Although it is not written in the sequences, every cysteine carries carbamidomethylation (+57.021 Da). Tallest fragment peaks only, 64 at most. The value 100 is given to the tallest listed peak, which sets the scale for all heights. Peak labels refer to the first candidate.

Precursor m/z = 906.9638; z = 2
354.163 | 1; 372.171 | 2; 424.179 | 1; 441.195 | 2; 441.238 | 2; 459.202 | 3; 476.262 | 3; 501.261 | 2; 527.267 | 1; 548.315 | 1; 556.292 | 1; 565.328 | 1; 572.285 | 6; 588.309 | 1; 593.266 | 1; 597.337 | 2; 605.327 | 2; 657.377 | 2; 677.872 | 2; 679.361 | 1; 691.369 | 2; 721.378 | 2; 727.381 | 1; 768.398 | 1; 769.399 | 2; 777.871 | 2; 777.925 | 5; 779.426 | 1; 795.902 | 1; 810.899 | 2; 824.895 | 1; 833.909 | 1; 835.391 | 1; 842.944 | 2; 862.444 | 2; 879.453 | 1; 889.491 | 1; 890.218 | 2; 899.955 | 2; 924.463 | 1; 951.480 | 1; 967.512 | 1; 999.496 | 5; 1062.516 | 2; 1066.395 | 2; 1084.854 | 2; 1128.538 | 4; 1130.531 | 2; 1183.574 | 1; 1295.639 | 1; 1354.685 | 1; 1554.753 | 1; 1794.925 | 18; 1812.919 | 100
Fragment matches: 476.262 (y4+); 862.444 (y7+); 999.496 (y8+); 1128.538 (y9+); 1354.685 (y11+); 677.872 (y11++); 721.378 (y12++); 777.925 (y13++); 372.171 (b3+); 459.202 (b4+); 572.285 (b5+); 951.480 (b8+); 833.909 (b14++); 769.399 (y13-NH3++); 354.163 (b3-H2O+); 441.195 (b4-H2O+); 1062.516 (b9-H2O+); 824.895 (b14-H2O++)
Putative IDs:
- EEISLLEHEKESELK: high
PTMs: none
Formula: C78H129N19O30
Error: -1.2 ppm
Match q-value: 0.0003
From protein: Coiled-coil domain-containing protein 136 (Ccdc136, Q3TVA9)
Residues whose order the peaks leave open: E9-E11, S12-L14

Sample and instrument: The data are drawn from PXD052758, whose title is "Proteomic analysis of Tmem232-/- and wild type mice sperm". The sample was taken from Mus musculus. Conditions of this sample: material: sperm from caudal epididymis; time: 8 weeks old; multiplexed genotypes: Tmem232 knockout and wild type. Digestion of the proteins employed trypsin. The data come from timsTOF Pro. Where isotope peaks gave a fragment's charge, it was converted to its singly charged m/z.